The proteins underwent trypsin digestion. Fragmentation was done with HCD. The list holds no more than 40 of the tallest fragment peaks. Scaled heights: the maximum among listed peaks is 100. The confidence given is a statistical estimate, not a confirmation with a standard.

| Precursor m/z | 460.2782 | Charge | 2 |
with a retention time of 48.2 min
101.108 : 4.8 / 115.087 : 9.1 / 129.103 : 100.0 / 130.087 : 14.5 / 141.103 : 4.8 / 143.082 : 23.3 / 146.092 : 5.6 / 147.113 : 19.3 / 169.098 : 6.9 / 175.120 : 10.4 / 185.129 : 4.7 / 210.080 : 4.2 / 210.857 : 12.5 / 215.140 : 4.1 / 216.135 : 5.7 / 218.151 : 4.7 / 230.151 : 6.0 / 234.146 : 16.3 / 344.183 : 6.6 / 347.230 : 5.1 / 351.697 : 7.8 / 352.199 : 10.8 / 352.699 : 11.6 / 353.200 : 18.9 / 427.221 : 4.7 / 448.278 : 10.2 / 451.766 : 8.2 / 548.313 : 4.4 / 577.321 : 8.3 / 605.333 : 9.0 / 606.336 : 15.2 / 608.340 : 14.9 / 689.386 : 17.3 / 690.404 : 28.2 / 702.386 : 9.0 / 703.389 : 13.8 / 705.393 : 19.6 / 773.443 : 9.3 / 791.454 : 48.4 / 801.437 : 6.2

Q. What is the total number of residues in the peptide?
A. A total of 8 residues.

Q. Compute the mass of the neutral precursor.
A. A neutral mass of 918.542 Da follows from (m/z − 1.00728) × 2.

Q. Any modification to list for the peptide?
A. Nope.

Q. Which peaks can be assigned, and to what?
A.
y1+	147.11
y2+	234.15
y3+	347.23
y4+	448.28
y5+	577.32
y6+	690.40
y7+	791.45
b2+	230.15
b7+	773.44
y1-H2O+	129.10
y1-NH3+	130.09
y2-H2O+	216.14
a1+	101.11
p-NH3++	451.77
TLE internal	344.18

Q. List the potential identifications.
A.
1. KTLETLSK 99%

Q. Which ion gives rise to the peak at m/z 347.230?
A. The ion observed at m/z 347.230 is y3+. It represents the last 3 residues (LSK), charge 1+.